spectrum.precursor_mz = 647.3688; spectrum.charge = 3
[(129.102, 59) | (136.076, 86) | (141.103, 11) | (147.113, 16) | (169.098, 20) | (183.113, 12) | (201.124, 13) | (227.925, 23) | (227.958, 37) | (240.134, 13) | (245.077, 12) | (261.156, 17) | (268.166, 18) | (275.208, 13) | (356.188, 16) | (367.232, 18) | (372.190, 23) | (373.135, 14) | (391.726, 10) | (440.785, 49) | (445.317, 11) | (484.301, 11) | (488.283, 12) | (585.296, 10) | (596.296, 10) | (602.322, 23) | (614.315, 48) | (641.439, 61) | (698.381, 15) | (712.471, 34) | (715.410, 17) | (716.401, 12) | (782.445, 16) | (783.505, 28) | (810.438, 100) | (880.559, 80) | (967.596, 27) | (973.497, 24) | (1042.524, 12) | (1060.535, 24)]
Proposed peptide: KLEEGGPVYSPAAPVAVKK
Confidence: 99%
Close rivals: none
PTMs: none
Bonds covered: 11 of 18
Observed mass: 1939.085 Da
Assigned peaks:
[(129.102, 59) y1-18 | (136.076, 86) imm. Y | (141.103, 11) internal-PA-28 | (147.113, 16) y1 | (169.098, 20) internal-PA | (183.113, 12) none | (201.124, 13) none | (227.925, 23) none | (227.958, 37) none | (240.134, 13) internal-PAA | (245.077, 12) none | (261.156, 17) none | (268.166, 18) internal-APV | (275.208, 13) y2 | (356.188, 16) b7^2 | (367.232, 18) internal-PVAV | (372.190, 23) none | (373.135, 14) internal-EEGG | (391.726, 10) none | (440.785, 49) y9^2 | (445.317, 11) y4 | (484.301, 11) y10^2 | (488.283, 12) none | (585.296, 10) none | (596.296, 10) b6-18 | (602.322, 23) none | (614.315, 48) b6 | (641.439, 61) y6 | (698.381, 15) none | (712.471, 34) y7 | (715.410, 17) none | (716.401, 12) none | (782.445, 16) a8 | (783.505, 28) y8 | (810.438, 100) b8 | (880.559, 80) y9 | (967.596, 27) y10 | (973.497, 24) b9 | (1042.524, 12) b10-18 | (1060.535, 24) b10]

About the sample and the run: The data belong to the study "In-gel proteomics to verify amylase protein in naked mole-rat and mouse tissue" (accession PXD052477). Species in the dataset: Mus musculus and Heterocephalus glaber. Recorded for this sample: extract: in-gel tryptic digest. Cleaved with trypsin. Recorded with HCD fragmentation (instrument: Orbitrap Exploris 480).